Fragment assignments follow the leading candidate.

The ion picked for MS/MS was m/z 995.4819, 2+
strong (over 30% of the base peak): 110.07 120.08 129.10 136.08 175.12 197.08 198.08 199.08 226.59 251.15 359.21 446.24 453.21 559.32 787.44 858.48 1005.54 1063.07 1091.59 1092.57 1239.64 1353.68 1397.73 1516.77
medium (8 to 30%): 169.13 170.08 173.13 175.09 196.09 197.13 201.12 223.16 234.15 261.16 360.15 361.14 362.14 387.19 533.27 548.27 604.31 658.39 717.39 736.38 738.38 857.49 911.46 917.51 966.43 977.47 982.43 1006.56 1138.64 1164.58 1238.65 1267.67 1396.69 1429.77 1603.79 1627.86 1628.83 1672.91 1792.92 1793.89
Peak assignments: 120.08 -> imm(F), 136.08 -> imm(Y), 173.13 -> internal LS-CO, 175.12 -> y1, 201.12 -> internal LS, 359.21 -> y3, 387.19 -> b4, 446.24 -> y4, 453.21 -> internal FSFA, 559.32 -> y5, 658.39 -> y6, 787.44 -> y7, 858.48 -> y8, 1005.54 -> y9, 1092.57 -> y10, 1239.64 -> y11, 1353.68 -> y12, 1516.77 -> y13, 1603.79 -> y14
Leading candidate: LGTDSYNFSFAQ[+0.9840]VLSPSR [99%]
Mods: deamidation on Q12
Theoretical neutral mass: 1988.9480 Da
Mass error: +0.6 ppm
Intensity explained: 44%
Backbone bonds with an ion: 13 of 17
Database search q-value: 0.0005
Order not fixed by the main ion series: L1-D4, P16-S17

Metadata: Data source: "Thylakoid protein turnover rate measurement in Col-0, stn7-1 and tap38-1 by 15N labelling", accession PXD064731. The sample derives from Arabidopsis thaliana. Recorded for this sample: strain: Col-0; genotype: wild type; treatment: 15N metabolic labelling. The proteins had been digested by trypsin. MS2 spectra: HCD, acquired on Orbitrap Exploris 240.